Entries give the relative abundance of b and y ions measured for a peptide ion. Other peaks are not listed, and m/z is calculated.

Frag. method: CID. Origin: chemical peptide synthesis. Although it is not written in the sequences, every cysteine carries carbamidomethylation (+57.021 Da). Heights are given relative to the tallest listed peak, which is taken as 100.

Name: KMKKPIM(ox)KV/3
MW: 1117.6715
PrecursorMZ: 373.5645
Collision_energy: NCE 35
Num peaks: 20
118.086 5 y1
194.622 1 b3²⁺
197.112 1 y3²⁺
246.181 4 y2
253.654 2 y4²⁺
260.143 10 b2
302.180 22 y5²⁺
307.196 3 b5²⁺
363.738 5 b6²⁺
388.238 4 b3
393.217 2 y3
430.275 13 y7²⁺
437.256 15 b7²⁺
495.796 58 y8²⁺
501.304 100 b8²⁺
506.301 1 y4
516.333 3 b4
603.353 6 y5
731.448 1 y6
873.505 1 b7

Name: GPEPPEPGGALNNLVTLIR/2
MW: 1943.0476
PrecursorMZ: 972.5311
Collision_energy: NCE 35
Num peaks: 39
284.124 1 b3
288.203 1 y2
381.177 1 b4
401.287 1 y3
478.230 1 b5
502.335 2 y4
592.362 1 y11²⁺
601.403 1 y5
607.272 6 b6
669.399 3 y13²⁺
704.325 1 b7
714.487 1 y6
733.920 1 y14²⁺
761.346 1 b8
782.446 1 y15²⁺
818.368 1 b9
828.530 1 y7
830.973 100 y16²⁺
889.405 1 b10
895.494 1 y17²⁺
942.573 2 y8
944.020 1 y18²⁺
1002.489 1 b11
1055.657 1 y9
1116.532 1 b12
1126.694 1 y10
1183.716 1 y11
1230.575 1 b13
1240.737 1 y12
1337.790 18 y13
1343.659 1 b14
1442.727 1 b15
1466.833 1 y14
1543.775 1 b16
1563.885 2 y15
1656.859 1 b17
1660.938 1 y16
1769.943 1 b18
1789.981 1 y17

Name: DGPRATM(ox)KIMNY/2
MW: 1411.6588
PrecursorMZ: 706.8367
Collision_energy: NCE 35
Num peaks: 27
270.108 1 b3
296.124 2 y2
373.169 1 b7²⁺
408.193 1 y6²⁺
426.210 2 b4
427.165 4 y3
437.216 1 b8²⁺
493.758 4 b9²⁺
494.236 4 y8²⁺
497.247 2 b5
540.249 2 y4
559.278 7 b10²⁺
572.286 1 y9²⁺
598.294 5 b6
616.300 11 b11²⁺
620.812 4 y10²⁺
649.323 100 y11²⁺
668.344 4 y5
745.330 3 b7
815.379 1 y6
873.425 4 b8
916.427 1 y7
986.509 7 b9
987.464 3 y8
1117.549 2 b10
1143.565 1 y9
1231.592 1 b11

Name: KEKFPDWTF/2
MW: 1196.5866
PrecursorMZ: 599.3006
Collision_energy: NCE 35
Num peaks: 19
258.145 5 b2
267.134 10 y2
267.158 10 b4²⁺
373.198 3 b6²⁺
386.240 7 b3
453.213 13 y3
466.237 6 b7²⁺
516.761 100 b8²⁺
533.308 19 b4
535.253 2 y8²⁺
568.240 26 y4
630.361 1 b5
665.293 15 y5
745.388 20 b6
812.361 10 y6
931.467 10 b7
940.456 9 y7
1032.515 17 b8
1069.499 8 y8

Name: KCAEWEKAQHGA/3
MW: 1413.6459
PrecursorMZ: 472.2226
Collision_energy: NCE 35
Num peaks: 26
147.076 3 y2
242.119 1 y5²⁺
245.110 1 b4²⁺
284.135 6 y3
289.133 1 b2
306.167 3 y6²⁺
338.150 1 b5²⁺
370.688 4 y7²⁺
402.671 2 b6²⁺
412.194 3 y4
463.728 100 y8²⁺
466.718 74 b7²⁺
483.231 6 y5
489.213 8 b4
502.237 1 b8²⁺
528.249 2 y9²⁺
563.767 9 y10²⁺
566.266 5 b9²⁺
611.326 6 y6
643.783 57 y11²⁺
663.306 4 b11²⁺
675.292 3 b5
740.369 1 y7
804.334 4 b6
926.448 1 y8
1003.467 1 b8

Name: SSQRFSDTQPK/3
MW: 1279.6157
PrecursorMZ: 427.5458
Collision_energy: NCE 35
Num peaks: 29
122.586 1 y2²⁺
147.113 6 y1
175.071 21 b2
230.119 1 b4²⁺
237.140 3 y4²⁺
244.166 8 y2
294.653 4 y5²⁺
303.130 2 b3
303.653 6 b5²⁺
338.169 11 y6²⁺
347.169 8 b6²⁺
372.224 5 y3
404.683 11 b7²⁺
411.703 15 y7²⁺
455.207 5 b8²⁺
459.231 4 b4
473.272 9 y4
489.754 17 y8²⁺
519.236 12 b9²⁺
553.783 100 y9²⁺
567.762 8 b10²⁺
588.299 17 y5
597.299 22 y10²⁺
606.299 2 b5
675.331 7 y6
693.331 2 b6
808.358 1 b7
822.399 1 y7
909.406 1 b8